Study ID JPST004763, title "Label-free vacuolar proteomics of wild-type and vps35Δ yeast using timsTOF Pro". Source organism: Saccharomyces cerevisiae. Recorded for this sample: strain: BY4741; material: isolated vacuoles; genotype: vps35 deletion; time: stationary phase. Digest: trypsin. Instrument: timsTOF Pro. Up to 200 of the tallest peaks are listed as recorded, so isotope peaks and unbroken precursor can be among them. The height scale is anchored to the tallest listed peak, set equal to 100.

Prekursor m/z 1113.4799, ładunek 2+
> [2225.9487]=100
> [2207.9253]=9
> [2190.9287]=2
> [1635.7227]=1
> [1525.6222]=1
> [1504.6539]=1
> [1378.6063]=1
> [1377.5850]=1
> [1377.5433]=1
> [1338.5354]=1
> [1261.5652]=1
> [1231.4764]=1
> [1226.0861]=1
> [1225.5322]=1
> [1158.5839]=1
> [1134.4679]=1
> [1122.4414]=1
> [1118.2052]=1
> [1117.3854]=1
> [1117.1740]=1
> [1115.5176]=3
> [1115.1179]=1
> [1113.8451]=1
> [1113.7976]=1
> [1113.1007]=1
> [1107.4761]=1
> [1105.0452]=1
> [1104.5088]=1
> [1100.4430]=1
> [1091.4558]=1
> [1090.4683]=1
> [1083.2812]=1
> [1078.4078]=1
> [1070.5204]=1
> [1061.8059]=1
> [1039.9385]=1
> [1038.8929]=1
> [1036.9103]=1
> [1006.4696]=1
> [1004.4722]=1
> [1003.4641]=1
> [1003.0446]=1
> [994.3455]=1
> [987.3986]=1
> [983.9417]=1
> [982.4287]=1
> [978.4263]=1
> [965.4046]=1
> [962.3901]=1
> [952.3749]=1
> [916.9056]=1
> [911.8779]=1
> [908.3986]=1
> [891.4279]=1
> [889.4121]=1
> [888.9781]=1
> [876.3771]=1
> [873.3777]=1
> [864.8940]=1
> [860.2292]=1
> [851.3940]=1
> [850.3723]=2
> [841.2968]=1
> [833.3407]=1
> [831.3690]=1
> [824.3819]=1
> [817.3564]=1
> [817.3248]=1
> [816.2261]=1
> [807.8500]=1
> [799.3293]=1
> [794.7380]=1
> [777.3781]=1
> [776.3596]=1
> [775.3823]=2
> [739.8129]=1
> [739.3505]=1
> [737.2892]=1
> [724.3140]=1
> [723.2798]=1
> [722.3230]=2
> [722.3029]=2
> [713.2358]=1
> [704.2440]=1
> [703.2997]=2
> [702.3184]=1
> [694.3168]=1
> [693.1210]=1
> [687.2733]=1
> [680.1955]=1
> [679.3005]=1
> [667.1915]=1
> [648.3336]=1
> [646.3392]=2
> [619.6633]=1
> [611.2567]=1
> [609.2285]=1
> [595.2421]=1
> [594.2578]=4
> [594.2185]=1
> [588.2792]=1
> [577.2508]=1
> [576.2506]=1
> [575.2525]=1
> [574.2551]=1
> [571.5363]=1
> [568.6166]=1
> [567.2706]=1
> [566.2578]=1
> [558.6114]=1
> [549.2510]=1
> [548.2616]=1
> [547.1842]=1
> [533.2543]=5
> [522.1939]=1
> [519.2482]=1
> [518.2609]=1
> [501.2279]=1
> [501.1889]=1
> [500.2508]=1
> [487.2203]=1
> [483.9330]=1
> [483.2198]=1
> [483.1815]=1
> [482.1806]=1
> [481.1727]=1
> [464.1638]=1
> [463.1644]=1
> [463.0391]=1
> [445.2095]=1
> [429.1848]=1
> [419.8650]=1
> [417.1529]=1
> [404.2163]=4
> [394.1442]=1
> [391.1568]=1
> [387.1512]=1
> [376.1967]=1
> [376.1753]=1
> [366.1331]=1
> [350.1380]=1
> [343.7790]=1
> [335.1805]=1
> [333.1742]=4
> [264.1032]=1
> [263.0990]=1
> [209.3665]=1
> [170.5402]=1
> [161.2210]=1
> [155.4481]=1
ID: FDMSLQQDEENNELEAGEK, probability 99%
Formula: C91H140N24O39S | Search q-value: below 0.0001 | Residues whose order the peaks leave open: G17-K19
Interpreted peaks:
b2: 263.10
y3: 333.17
b3: 394.14
y4: 404.22
b4-H2O: 463.16
b4: 481.17
b4 isotope: 482.18
b4 2nd isotope: 483.18
y5: 533.25
b5-H2O: 576.25
b5: 594.26
y6: 646.34
a6: 694.32
b6: 722.32
y7: 775.38
y14-H2O^2+: 807.85
b7-NH3: 833.34
b7: 850.37
y15-NH3^2+: 864.89
y8: 889.41
y16-NH3^2+: 908.40
y16^2+: 916.91
b8: 965.40
y17^2+: 982.43
y9: 1003.46
y9 isotope: 1004.47
y18^2+: 1039.94
y11: 1261.57
y13: 1504.65
prec: 2225.95